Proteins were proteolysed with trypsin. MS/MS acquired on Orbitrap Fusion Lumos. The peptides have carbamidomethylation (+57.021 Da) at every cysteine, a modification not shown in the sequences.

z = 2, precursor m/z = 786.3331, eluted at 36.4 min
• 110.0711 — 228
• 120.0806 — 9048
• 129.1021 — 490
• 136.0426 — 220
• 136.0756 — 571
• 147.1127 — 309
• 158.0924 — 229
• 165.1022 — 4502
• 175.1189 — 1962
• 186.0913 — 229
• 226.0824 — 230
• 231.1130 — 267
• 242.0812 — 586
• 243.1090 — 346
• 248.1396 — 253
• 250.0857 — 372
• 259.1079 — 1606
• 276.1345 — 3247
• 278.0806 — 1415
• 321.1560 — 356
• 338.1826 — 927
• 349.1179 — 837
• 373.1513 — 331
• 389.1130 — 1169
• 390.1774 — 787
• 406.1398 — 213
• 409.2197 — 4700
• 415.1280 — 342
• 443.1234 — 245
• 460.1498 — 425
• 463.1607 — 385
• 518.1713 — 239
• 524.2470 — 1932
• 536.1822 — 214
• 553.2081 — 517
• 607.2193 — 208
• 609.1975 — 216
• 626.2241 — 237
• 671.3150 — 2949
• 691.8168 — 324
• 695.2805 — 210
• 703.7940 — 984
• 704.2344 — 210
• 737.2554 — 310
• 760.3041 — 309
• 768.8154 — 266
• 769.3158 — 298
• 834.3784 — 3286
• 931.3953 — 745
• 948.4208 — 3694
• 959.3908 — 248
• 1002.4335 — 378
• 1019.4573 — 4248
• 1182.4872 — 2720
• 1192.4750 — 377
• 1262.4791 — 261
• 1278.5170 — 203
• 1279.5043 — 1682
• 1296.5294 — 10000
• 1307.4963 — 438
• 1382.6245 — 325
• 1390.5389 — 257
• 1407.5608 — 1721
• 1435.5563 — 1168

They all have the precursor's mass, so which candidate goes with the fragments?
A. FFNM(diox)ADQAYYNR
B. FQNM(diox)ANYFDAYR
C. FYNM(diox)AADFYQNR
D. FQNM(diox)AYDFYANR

B fits best. Count the b and y ions that match: 1 for A, 13 for B, 1 for C and 8 for D.

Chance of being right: 0.90
Fragment matches:
imm(F)	120.0806
imm(Y)	136.0756
y1-NH3	158.0924
y1	175.1189
int. QN	243.1090
a2	248.1396
int. NM(diox)-CO	250.0857
b2-NH3	259.1079
b2	276.1345
int. NM(diox)	278.0806
y2-NH3	321.1560
y2	338.1826
int. NM(diox)A	349.1179
b3-NH3	373.1513
b3	390.1774
int. QNM(diox)	406.1398
y3	409.2197
int. NM(diox)AN	463.1607
y4	524.2470
b4-NH3	536.1822
b4	553.2081
b5-NH3	607.2193
y5	671.3150
y11-H2O^2+	703.7940
y6	834.3784
y7-NH3	931.3953
y7	948.4208
y8-NH3	1002.4335
y8	1019.4573
y9	1182.4872
y10-H2O	1278.5170
y10-NH3	1279.5043
y10	1296.5294
y11-NH3	1407.5608